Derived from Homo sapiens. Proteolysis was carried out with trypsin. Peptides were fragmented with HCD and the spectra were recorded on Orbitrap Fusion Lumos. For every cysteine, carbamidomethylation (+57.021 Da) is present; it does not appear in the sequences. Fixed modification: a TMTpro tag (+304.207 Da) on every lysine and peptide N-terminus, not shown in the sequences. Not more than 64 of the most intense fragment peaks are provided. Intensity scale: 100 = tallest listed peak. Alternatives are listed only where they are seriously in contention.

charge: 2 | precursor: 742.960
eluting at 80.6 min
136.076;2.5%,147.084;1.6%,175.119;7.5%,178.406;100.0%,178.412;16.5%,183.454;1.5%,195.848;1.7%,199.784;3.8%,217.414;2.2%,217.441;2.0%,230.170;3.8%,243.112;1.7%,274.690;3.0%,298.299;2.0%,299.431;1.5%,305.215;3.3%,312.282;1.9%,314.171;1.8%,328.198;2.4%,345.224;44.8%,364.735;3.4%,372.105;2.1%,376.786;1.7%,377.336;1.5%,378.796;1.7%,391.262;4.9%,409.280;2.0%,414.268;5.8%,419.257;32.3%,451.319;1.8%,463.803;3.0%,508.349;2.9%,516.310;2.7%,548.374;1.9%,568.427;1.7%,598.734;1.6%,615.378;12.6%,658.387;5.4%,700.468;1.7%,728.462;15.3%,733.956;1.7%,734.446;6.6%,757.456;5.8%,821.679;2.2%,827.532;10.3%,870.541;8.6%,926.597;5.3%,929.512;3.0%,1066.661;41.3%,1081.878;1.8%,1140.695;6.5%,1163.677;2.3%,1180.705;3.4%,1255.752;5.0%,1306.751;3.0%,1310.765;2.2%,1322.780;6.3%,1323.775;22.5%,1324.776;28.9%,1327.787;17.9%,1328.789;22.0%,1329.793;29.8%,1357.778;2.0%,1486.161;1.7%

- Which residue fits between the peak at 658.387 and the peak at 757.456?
  The spacing of 99.069 matches valine (V), whose residue mass is 99.068.

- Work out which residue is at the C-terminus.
  R, that is, arginine.

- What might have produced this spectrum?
  NPVLVVVDLGR
How sure: 99%

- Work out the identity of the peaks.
  175.119 [y1], 345.224 [y3], 658.387 [y6], 757.456 [y7], 870.541 [y8], 1066.661 [y10], 419.257 [b1], 516.310 [b2], 615.378 [b3], 728.462 [b4], 827.532 [b5], 926.597 [b6], 1140.695 [b8], 328.198 [y3-NH3], 391.262 [a1], 700.468 [a4], 733.956 [p-H2O^2], 734.446 [p-NH3^2], 314.171 [internal VVD], 409.280 [internal PVLV], 508.349 [internal PVLVV], 305.215 [tag ion]

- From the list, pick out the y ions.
  y1, y3, y6, y7, y8 and y10.

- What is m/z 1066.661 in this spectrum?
  The identity of the m/z 1066.661 peak is y10: the last 10 residues (PVLVVVDLGR), charge 1+.

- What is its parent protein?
  Intermembrane lipid transfer protein VPS13D (VPS13D, Q5THJ4), residues 728 to 738.

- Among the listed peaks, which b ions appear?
  b1, b2, b3, b4, b5, b6 and b8.